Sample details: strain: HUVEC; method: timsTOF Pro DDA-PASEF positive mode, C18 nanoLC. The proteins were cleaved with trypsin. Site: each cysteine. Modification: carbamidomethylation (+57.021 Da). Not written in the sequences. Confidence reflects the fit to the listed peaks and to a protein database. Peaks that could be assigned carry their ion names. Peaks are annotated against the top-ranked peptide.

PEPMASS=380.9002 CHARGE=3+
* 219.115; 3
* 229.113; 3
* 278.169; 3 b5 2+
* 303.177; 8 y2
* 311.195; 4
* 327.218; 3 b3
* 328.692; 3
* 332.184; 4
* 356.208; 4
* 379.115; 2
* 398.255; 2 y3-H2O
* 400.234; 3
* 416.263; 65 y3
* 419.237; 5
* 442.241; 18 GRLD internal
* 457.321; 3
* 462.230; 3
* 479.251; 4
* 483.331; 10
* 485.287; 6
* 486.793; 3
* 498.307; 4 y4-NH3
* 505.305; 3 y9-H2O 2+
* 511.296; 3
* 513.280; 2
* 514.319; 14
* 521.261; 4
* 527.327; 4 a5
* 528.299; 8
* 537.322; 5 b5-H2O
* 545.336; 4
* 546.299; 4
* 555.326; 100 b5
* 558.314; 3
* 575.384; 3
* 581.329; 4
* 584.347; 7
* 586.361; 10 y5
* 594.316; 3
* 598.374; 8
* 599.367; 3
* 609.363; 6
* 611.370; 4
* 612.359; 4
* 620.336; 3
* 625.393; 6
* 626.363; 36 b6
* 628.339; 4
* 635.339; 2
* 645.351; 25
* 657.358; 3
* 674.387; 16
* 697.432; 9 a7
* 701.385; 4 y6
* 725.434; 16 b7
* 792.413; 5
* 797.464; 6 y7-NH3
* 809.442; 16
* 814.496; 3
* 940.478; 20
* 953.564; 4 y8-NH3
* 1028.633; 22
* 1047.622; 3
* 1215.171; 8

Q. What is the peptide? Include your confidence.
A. LGRLDAVLQR
Probability: 0.99

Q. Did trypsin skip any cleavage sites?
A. 1 missed, following R3.

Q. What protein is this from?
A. Protein PML (PML, P29590), residues 316 to 325.